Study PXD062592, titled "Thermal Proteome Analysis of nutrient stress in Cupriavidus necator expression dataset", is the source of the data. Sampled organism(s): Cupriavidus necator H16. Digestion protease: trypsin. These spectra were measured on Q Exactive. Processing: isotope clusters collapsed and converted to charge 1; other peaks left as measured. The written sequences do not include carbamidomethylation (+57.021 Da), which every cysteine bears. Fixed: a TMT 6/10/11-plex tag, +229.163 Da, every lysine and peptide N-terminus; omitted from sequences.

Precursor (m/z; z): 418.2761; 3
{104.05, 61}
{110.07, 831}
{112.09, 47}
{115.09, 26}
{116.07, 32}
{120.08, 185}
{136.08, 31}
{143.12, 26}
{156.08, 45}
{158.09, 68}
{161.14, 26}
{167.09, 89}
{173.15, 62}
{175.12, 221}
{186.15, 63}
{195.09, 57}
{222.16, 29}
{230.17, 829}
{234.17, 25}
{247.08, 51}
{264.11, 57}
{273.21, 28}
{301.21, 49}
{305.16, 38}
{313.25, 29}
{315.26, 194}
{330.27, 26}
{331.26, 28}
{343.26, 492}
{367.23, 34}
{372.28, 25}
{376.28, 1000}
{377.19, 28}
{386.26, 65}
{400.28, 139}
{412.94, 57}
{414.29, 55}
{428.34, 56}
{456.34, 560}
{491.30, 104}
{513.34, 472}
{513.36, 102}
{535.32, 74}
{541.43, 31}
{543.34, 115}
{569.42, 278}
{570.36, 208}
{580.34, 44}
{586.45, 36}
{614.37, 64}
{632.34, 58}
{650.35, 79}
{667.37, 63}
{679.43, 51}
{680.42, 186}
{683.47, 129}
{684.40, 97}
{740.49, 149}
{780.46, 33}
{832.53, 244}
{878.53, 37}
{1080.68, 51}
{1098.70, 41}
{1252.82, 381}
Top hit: ILLNGHK (near certain)
Mods: only the fixed ones
Molecular formula: C52[13C]8H103N13[15N]2O13
Calculated mass: 1251.8069 Da
Error: -0.3 ppm
Matched intensity: 67%
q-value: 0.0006
From protein: Formyltetrahydrofolate deformylase (purU, Q0K8S8)
Protein positions: 277-283
Taxon: Cupriavidus necator
Neutral mass: 1251.806 Da
Stretches of unproven order: none
Matched peaks:
376.28	y_1
110.07	H immonium
230.17	cleaved tag
456.34	b_2
343.26	b_1
513.34	y_2
1252.82	precursor
569.42	b_3
570.36	y_3
315.26	a_1
740.49	b_5
683.47	b_4
684.40	y_4
167.09	GH-CO internal
667.37	y_4-NH3
195.09	GH internal
428.34	a_2
780.46	y_5-NH3
541.43	a_3